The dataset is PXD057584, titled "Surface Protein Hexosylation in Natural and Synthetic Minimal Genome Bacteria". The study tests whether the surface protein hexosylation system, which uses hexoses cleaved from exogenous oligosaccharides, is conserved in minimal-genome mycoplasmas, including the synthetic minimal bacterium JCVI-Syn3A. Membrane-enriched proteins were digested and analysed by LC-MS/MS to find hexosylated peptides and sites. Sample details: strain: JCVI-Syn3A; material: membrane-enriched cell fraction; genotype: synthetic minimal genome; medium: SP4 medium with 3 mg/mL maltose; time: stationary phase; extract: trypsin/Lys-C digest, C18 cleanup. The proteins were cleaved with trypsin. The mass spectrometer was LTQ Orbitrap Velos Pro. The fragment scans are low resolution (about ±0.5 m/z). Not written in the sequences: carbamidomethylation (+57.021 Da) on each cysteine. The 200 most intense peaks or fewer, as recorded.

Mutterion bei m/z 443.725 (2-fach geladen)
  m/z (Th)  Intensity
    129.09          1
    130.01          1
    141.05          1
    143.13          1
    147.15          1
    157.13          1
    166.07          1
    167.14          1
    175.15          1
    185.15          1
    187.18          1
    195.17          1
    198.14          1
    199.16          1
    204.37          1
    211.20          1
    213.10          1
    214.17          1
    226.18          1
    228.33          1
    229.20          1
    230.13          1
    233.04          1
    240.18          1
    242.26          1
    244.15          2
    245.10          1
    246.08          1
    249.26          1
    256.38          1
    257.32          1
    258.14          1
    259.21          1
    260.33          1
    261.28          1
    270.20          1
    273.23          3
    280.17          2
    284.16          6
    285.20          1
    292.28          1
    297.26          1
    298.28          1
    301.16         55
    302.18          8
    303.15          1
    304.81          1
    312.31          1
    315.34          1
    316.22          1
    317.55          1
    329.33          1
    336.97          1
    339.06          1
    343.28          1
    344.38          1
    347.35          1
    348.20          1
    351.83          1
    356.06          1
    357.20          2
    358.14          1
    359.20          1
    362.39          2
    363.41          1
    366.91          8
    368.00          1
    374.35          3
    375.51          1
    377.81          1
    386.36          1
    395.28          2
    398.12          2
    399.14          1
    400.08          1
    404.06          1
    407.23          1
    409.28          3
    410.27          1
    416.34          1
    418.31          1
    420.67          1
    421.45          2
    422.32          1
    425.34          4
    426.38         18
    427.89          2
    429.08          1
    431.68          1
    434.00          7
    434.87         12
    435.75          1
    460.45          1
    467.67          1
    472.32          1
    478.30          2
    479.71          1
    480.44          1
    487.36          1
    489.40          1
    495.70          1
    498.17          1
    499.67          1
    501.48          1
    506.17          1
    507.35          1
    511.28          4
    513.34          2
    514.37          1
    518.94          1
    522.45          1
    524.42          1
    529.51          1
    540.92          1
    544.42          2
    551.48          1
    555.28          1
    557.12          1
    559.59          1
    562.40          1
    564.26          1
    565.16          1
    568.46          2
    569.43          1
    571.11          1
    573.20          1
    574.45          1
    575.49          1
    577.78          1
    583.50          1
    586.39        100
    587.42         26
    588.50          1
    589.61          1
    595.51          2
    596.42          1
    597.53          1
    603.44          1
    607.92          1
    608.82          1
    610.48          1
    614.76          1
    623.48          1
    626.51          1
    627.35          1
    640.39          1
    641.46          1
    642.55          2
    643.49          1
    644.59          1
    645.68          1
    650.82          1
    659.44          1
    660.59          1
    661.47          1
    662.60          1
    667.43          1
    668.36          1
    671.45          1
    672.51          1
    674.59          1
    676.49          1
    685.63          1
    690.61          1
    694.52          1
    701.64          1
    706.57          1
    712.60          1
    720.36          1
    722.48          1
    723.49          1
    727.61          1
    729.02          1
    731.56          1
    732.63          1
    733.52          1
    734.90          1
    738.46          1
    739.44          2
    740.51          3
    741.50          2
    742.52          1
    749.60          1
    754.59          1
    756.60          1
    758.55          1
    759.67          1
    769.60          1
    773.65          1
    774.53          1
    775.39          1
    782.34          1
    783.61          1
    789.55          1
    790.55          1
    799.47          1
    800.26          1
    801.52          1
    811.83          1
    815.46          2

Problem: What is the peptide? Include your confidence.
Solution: {"YHPDLNK": 0.90}

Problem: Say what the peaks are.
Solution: 244.15 = y2-NH3 | 273.23 = a2 | 284.16 = b2-NH3 | 301.16 = b2 | 374.35 = y3 | 375.51 = y3 isotope | 434.87 = prec-H2O 2+ | 513.34 = b4 | 586.39 = y5 | 587.42 = y5 isotope | 740.51 = b6